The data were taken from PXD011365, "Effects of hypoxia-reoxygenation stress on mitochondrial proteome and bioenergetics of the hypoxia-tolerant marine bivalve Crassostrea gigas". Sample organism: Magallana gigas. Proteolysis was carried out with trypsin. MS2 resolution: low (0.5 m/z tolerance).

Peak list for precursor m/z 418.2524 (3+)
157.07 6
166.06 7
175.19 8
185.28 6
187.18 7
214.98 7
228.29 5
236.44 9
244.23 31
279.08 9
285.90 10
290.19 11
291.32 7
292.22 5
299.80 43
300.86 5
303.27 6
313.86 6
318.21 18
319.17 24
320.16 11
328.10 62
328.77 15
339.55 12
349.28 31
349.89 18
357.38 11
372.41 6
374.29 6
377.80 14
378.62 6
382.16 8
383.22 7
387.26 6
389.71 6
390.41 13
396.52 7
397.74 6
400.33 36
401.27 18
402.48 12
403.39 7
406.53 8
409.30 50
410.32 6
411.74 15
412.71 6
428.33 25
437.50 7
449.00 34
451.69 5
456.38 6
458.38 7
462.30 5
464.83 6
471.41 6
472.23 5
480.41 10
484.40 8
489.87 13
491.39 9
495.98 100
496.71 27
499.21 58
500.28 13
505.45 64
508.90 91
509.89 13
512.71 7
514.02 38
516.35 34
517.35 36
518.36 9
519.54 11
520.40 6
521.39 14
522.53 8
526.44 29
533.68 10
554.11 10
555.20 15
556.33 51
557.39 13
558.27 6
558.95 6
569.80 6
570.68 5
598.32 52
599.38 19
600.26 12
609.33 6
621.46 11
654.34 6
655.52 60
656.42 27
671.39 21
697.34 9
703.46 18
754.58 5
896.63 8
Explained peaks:
y(2) +PK: 244.23
y(3) +I: 357.38
y(4) +A: 428.33
y(5) +Q: 556.33
y(6) +V: 655.52
y(6)++: 328.10
y(7) +V: 754.58
y(7)++: 377.80
b(2) +VG: 157.07
b(4) +GW: 400.33
b(5) +V: 499.21
b(6) +V: 598.32
b(6)++: 299.80
b(7) +V: 697.34
b(7)++: 349.28
b(9) +QA: 896.63
b(9)++: 449.00
b(10)++ +I: 505.45
b(11)++ +P: 554.11
b(5) isotope: 500.28
y(5) isotope: 557.39
b(6) isotope: 599.38
y(6) isotope: 656.42
Assignment: VGGWVVVQAIPK
Certainty: 0.99
Alternative assignments: nothing close
Precursor mass error: +1.1 ppm; Matched intensity: 40%; Measured neutral mass: 1251.735 Da